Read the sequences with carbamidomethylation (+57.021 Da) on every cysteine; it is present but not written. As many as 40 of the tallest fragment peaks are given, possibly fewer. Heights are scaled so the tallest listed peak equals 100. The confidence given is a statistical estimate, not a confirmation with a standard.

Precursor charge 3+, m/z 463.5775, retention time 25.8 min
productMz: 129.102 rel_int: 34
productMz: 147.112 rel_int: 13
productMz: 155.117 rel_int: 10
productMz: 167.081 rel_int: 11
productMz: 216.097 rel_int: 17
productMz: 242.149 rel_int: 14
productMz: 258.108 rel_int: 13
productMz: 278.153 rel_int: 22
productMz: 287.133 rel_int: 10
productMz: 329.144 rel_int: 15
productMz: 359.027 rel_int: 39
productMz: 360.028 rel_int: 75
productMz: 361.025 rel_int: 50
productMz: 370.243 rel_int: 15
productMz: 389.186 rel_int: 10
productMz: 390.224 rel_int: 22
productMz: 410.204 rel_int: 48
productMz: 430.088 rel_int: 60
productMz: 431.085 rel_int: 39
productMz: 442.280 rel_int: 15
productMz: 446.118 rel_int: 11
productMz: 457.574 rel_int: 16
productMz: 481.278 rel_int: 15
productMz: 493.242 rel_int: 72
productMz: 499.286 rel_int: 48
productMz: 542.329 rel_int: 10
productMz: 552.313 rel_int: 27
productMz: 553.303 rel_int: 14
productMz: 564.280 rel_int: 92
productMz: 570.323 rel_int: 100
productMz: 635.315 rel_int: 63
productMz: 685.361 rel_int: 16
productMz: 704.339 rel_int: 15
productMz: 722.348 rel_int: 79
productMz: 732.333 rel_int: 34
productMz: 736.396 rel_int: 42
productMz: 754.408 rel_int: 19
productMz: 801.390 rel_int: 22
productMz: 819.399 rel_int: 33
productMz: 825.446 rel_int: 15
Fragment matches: 570.323: b5, 564.280: y5, 722.348: y7, 493.242: y4, 635.315: y6, 410.204: y8^2, 499.286: b4, 736.396: b7-18, 129.102: y1-18, 819.399: y8, 552.313: b5-18, 278.153: y2, 801.390: y8-18, 754.408: b7, 216.097: internal-SQ, 457.574: precursor-18^3, 329.144: internal-QEA, 370.243: b3, 825.446: b8, 704.339: y7-18, 481.278: b4-18, 242.149: internal-LQ, 147.112: y1, 258.108: internal-QE, 389.186: y3-17, 542.329: a5, 287.133: internal-ASQ
Best hit: KLQEAPSAASQMK (high)
Elemental formula: C58H101N17O20S
Theoretical neutral mass: 1387.7129 Da
Error: -1.6 ppm
Share of listed intensity explained: 69%
Cleavages seen: 9 of 12
Order taken from the database: K1-Q3, S10-Q11

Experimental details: The origin of the sample is Homo sapiens. These are HCD spectra.